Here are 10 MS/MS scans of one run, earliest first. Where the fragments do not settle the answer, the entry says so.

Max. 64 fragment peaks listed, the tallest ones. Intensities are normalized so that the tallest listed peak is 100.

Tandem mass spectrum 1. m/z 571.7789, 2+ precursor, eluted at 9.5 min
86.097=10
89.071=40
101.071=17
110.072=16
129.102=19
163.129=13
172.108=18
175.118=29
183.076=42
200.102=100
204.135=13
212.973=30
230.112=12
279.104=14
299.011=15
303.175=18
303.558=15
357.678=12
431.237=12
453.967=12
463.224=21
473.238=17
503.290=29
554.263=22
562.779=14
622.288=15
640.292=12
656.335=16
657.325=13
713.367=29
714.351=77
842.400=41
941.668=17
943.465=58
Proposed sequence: AQTQGPQ(deam)QQR, 70%; AQTQGPQQ(deam)QR, 20%
The fragments leave the site open.
Fragment ions (top candidate):
y1 175.118
y2 303.175
y3 431.237
y5 657.325
y6 714.351
y6 2+ 357.678
y7 842.400
y8 943.465
b2 200.102
y8-H2O 2+ 463.224
b2-NH3 183.076
a2 172.108
parent-H2O 2+ 562.779
int. QT 230.112
imm. Q 101.071

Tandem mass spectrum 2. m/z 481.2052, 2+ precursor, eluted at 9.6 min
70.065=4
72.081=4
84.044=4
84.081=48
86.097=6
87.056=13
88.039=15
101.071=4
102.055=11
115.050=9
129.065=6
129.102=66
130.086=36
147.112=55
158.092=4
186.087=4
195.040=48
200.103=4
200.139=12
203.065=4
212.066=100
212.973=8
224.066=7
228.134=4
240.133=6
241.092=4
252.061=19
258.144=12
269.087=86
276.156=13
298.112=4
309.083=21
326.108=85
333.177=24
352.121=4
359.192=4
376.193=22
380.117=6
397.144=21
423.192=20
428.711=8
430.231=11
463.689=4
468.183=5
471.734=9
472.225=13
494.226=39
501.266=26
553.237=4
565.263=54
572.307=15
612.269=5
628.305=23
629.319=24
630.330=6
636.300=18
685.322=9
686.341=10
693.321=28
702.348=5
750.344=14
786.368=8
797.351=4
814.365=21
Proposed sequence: NN(-nh3)GGAAAM(ox)EK, 50%; N(-nh3)NGGAAAM(ox)EK, 25%
The fragments leave the site open.
Fragment ions (top candidate):
y1 147.112
y2 276.156
y3 423.192
y4 494.226
y5 565.263
y6 636.300
y7 693.321
y8 750.344
b2 212.066
b3 269.087
b4 326.108
b5 397.144
b6 468.183
y1-H2O 129.102
y1-NH3 130.086
y2-H2O 258.144
y3-CH4SO 359.192
y4-CH4SO 430.231
y5-CH4SO 501.266
y7-CH4SO 629.319
y8-CH4SO 686.341
b2-NH3 195.040
b3-NH3 252.061
b4-NH3 309.083
b5-NH3 380.117
a1 87.056
a3 241.092
a4 298.112
int. GA-CO 101.071
int. GG 115.050
int. GA 129.065
int. GGA 186.087
int. GAA 200.103
imm. E-H2O 84.044
imm. K-NH3 84.081
imm. E 102.055

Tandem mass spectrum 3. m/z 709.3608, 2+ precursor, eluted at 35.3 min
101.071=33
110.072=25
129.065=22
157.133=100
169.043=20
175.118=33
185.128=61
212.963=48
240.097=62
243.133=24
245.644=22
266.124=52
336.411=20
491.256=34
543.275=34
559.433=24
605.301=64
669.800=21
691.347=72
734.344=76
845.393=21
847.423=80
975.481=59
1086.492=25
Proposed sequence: ALEQQLENNTTR as its M+1 isotope, 99%
Fragment ions:
y1 175.118
y4 491.256
y5 605.301
y6 734.344
y7 847.423
y8 975.481
b2 185.128
a2 157.133
int. LE 243.133
imm. Q 101.071

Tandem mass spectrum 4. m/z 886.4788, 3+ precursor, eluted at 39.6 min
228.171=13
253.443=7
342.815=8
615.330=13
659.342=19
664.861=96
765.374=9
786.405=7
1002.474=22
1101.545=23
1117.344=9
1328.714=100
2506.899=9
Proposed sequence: unidentified

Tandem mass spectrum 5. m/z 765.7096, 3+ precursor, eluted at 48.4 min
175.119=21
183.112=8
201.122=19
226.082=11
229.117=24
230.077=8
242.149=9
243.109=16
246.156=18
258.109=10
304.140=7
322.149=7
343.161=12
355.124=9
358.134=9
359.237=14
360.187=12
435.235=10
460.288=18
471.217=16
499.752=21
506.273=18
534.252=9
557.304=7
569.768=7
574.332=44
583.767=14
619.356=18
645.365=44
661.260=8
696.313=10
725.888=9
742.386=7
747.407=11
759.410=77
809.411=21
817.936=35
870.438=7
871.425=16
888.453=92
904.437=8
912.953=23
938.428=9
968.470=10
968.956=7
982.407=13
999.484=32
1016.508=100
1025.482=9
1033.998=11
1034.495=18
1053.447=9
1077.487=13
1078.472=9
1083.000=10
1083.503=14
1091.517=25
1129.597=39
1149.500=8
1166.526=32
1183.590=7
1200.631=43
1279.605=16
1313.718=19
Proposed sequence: IDNQC(pam)P(ox)SHLAIQENANTLAR, 55%; IDNQC(pam)PSH(ox)LAIQENANTLAR, 10%
The fragments leave the site open.
Fragment ions (top candidate):
y1 175.119
y2 246.156
y3 359.237
y4 460.288
y5 574.332
y6 645.365
y7 759.410
y8 888.453
y9 1016.508
y10 1129.597
y11 1200.631
y12 1313.718
y13 2+ 725.888
y16 2+ 912.953
y18 2+ 1033.998
y19 2+ 1091.517
b2 229.117
b3 343.161
b4 471.217
b8 982.407
b10 1166.526
b10 2+ 583.767
b11 1279.605
b17 2+ 968.956
b18 2+ 1025.482
y5-NH3 557.304
y7-NH3 742.386
y8-H2O 870.438
y8-NH3 871.425
y9-NH3 999.484
y9-H2O 2+ 499.752
y11-NH3 1183.590
y16-NH3 2+ 904.437
y17-NH3 2+ 968.470
y19-NH3 2+ 1083.000
b9-H2O 1077.487
b9-NH3 1078.472
b10-NH3 1149.500
a2 201.122
int. DN 230.077
int. IQ 242.149
int. NQ 243.109
int. QE 258.109
int. DNQ 358.134
y18 2+ M+1 1034.495
y19-NH3 2+ M+1 1083.503

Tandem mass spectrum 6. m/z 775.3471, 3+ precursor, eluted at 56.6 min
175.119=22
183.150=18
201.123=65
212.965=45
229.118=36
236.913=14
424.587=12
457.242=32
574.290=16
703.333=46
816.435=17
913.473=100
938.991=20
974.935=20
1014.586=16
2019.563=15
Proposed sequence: DIFAM(ox)DDKSENEPIENE(me)AAR, 35%
Fragment ions:
y1 175.119
y5 574.290
y6 703.333
y7 816.435
y8 913.473
y8 2+ 457.242
y17 2+ 974.935
b2 229.118
a2 201.123

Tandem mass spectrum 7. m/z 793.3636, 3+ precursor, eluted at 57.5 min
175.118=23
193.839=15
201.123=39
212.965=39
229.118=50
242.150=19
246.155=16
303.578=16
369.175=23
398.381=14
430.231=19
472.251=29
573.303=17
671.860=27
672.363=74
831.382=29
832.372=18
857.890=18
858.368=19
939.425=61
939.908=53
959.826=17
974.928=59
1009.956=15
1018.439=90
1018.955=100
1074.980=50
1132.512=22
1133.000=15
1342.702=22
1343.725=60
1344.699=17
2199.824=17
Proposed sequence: LDLSAYERPEEAGDEETPEAR as its M+1 isotope, 99%
Fragment ions:
y1 175.118
y2 246.155
y4 472.251
y5 573.303
y7 831.382
y15 2+ 857.890
y16 2+ 939.425
y17 2+ 974.928
y18 2+ 1018.439
y19 2+ 1074.980
y20 2+ 1132.512
b2 229.118
a2 201.123

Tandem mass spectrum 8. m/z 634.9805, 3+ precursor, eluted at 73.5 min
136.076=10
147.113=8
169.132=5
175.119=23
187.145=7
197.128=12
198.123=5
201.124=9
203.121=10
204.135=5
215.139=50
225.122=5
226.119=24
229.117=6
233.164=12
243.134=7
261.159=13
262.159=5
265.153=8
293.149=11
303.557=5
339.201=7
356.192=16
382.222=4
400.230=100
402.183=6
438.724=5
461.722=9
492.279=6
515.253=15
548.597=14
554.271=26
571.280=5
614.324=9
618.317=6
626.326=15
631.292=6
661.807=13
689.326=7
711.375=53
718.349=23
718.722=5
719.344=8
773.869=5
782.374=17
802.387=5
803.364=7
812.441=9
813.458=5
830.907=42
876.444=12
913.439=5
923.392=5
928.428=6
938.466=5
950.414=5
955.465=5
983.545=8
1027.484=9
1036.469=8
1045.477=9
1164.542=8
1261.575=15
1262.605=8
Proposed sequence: ELPQLVNDNFPVDPQR and a sodium ion in place of a proton (+21.982 Da), position not fixed by the fragments, 90%
Fragment ions:
y1 175.119
y3 400.230
y4 515.253
y5 614.324
y6 711.375
y6 2+ 356.192
y11 2+ 661.807
y12 2+ 718.349
y13 2+ 782.374
y14 2+ 830.907
y14 3+ 554.271
b2 243.134
b9 1045.477
y3-H2O 382.222
y8-NH3 955.465
y13-NH3 2+ 773.869
b2-H2O 225.122
b8-H2O 913.439
b9-H2O 1027.484
a2 215.139
int. PV-CO 169.132
int. PV 197.128
int. PQ-CO 198.123
int. PQ 226.119
int. LPQ 339.201
int. PQLVND(na) 689.326

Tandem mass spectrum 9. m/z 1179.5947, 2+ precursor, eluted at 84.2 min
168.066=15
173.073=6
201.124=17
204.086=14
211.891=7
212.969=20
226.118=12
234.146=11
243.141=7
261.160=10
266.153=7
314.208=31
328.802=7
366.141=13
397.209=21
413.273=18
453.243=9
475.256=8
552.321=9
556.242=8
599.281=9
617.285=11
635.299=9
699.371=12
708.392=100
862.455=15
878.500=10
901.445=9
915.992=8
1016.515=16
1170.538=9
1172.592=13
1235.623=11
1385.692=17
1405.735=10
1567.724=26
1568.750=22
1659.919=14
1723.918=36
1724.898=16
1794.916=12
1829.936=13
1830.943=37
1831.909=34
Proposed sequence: FLSSEAPQINVFM(ox)AVPTIYSK, 90%
Fragment ions:
y2 234.146
y3 397.209
y6 708.392
y8 878.500
y10 1172.592
y12 1385.692
y15 1723.918
y15 2+ 862.455
y16 1794.916
b2 261.160
b6 635.299
y15-CH4SO 1659.919
b6-H2O 617.285
b17-H2O 1830.943
b17-NH3 1831.909
int. LS 201.124
int. PQ 226.118
int. PQIN 453.243
int. PTIY 475.256

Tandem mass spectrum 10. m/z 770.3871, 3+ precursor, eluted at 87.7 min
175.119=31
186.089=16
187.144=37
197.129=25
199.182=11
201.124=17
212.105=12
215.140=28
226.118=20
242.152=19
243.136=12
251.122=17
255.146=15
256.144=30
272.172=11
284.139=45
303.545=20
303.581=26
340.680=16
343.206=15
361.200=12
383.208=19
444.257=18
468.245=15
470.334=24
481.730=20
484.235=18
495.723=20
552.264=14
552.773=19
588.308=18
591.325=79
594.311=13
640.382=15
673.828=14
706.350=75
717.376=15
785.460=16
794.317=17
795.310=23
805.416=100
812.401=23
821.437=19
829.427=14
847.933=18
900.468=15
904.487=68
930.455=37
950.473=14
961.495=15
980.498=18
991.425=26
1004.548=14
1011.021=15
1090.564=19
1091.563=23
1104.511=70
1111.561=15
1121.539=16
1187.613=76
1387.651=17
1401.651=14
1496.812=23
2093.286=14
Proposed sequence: QGDPNYHPVLPWVVDFTAPR as its M+1 isotope, 98%
Fragment ions:
y1 175.119
y2 272.172
y3 343.206
y4 444.257
y5 591.325
y6 706.350
y7 805.416
y8 904.487
y9 1090.564
y10 1187.613
y10 2+ 594.311
y13 1496.812
b2 186.089
b10 1121.539
y2-NH3 255.146
b7-H2O 794.317
b7-NH3 795.310
b9-NH3 991.425
b9-H2O 2+ 495.723
b10-NH3 1104.511
b10-H2O 2+ 552.264
b12-NH3 1387.651
int. PV 197.129
int. PW-CO 256.144
int. PW 284.139
int. PWV 383.208
y9 M+1 1091.563

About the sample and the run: Species: Bos taurus. Experimental condition: strain: German Holstein; material: kidney cortex and medulla; medium: total mixed ration, 15% crude protein. Enzyme used for proteolysis: trypsin. Instrument of acquisition: Q Exactive HF.